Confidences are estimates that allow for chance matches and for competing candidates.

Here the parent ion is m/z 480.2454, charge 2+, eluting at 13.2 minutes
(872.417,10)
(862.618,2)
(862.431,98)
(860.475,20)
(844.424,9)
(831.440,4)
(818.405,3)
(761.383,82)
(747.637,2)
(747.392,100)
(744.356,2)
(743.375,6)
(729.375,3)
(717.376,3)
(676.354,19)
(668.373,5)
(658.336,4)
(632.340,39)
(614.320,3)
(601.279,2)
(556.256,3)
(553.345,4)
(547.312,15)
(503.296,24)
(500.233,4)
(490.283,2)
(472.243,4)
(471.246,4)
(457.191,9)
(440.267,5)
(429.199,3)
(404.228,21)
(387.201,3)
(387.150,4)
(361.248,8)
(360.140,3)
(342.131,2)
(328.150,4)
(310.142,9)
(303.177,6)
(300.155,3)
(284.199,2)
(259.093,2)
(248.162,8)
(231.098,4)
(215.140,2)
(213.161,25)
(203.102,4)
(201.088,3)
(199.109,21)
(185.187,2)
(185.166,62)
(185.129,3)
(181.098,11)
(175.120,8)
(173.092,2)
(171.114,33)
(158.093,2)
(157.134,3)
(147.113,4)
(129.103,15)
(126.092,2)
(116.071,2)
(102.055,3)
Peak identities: y1 (175.120); y3 (303.177); y4 (404.228); y5 (503.296); y6 (632.340); y7 (761.383); y8 (862.431); b2 (199.109); b3 (328.150); b4 (457.191); y1-17 (158.093); y4-17 (387.201); y7-18 (743.375); y7-17 (744.356); y8-18 (844.424); b2-18 (181.098); b3-18 (310.142); a2 (171.114); a3 (300.155); a4 (429.199); internal TE-28 (203.102); internal TE (231.098); internal EE (259.093); internal TEE-18 (342.131); internal TEE (360.140); E immonium (102.055)
Peptide: PTEEVTGAR
ID confidence: 0.99
Other candidates: none close
Elemental formula: C39H66N12O16
Mass error: +4.4 ppm
Explained intensity: 53%
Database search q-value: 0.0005
Organism: Acididesulfobacillus acetoxydans
Neutral mass: 958.476 Da
Order taken from the database: G7-A8

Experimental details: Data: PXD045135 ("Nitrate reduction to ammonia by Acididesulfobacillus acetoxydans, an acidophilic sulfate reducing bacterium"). Sample from Acididesulfobacillus acetoxydans. Recorded for this sample: strain: DSM 29876; material: cells; medium: anoxic basal medium with glycerol and yeast extract; time: mid-exponential phase; treatment: sulfate as electron acceptor (20 mM sulfate). The digestion used trypsin. Spectra were recorded on Orbitrap Exploris 480 using HCD fragmentation.